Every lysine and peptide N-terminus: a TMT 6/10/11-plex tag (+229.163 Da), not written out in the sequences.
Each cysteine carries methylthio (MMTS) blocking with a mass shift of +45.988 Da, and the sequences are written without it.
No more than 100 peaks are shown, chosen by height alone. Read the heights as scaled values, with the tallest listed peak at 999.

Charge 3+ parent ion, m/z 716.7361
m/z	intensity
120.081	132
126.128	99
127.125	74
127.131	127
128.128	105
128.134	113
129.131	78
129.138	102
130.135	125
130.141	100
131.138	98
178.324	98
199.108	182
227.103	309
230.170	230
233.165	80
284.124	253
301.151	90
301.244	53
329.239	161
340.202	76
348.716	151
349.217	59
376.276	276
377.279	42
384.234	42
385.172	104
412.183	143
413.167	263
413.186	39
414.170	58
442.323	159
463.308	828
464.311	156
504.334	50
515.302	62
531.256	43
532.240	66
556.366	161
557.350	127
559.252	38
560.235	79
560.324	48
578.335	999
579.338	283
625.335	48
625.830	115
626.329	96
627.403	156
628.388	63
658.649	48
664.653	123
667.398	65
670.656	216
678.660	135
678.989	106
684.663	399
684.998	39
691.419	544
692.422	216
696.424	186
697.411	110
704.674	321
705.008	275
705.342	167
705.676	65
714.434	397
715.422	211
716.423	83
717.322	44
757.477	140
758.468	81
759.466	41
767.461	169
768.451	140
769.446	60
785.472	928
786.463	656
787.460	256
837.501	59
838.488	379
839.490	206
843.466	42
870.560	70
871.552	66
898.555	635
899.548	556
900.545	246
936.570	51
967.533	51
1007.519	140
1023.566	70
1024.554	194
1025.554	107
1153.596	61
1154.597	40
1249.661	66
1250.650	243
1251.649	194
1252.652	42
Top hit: VLNASAIPEGQ[Deamidated]FIDSK (very high, 98%)
Mods: deamidation on Q11; Chemical formula: C91[13C]8H160N20[15N]2O30; Calculated mass: 2147.1880 Da; Precursor mass error: -0.7 ppm; Bonds covered: 15 of 15; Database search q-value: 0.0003
Interpreted peaks: 376.276 = y1 | 463.308 = y2 | 578.335 = y3 | 691.419 = y4 | 838.488 = y5 | 967.533 = y6 | 1024.554 = y7 | 1153.596 = y8 | 1250.650 = y9 | 625.830 = y9²⁺ | 329.239 = b1 | 442.323 = b2 | 556.366 = b3 | 627.403 = b4 | 714.434 = b5 | 785.472 = b6 | 898.555 = b7 | 560.324 = y3-H2O | 1007.519 = y7-NH3 | 696.424 = b5-H2O | 697.411 = b5-NH3 | 767.461 = b6-H2O | 768.451 = b6-NH3 | 301.244 = a1 | 757.477 = a6 | 870.560 = a7 | 199.108 = internal PE-CO | 227.103 = internal PE | 284.124 = internal PEG | 413.167 = internal PEGQ[Deamidated] | 560.235 = internal PEGQ[Deamidated]F | 120.081 = imm. F | 230.170 = whole tag | 126.128 = reporter ion | 127.125 = reporter ion | 127.131 = reporter ion | 128.128 = reporter ion | 128.134 = reporter ion | 129.131 = reporter ion | 129.138 = reporter ion | 130.135 = reporter ion | 130.141 = reporter ion | 131.138 = reporter ion | 377.279 = y1 iso1 | 414.170 = internal PEGQ[Deamidated] iso1 | 464.311 = y2 iso1 | 579.338 = y3 iso1 | 626.329 = y9²⁺ iso1 | 692.422 = y4 iso1 | 839.490 = y5 iso1 | 1025.554 = y7 iso1 | 1154.597 = y8 iso1 | 1251.649 = y9 iso1 | 1252.652 = y9 iso2

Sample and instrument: Organism(s): Mus musculus. Sample details: strain: C57BL/6J; material: quadriceps muscle; extract: TiO2 phosphopeptide enrichment (acetyl-lysine flow-through); sex: male; mixed groups: young, aged, aged + Corylin, pooled reference. Digestion enzyme: trypsin. Instrument for these spectra: Orbitrap Fusion Lumos.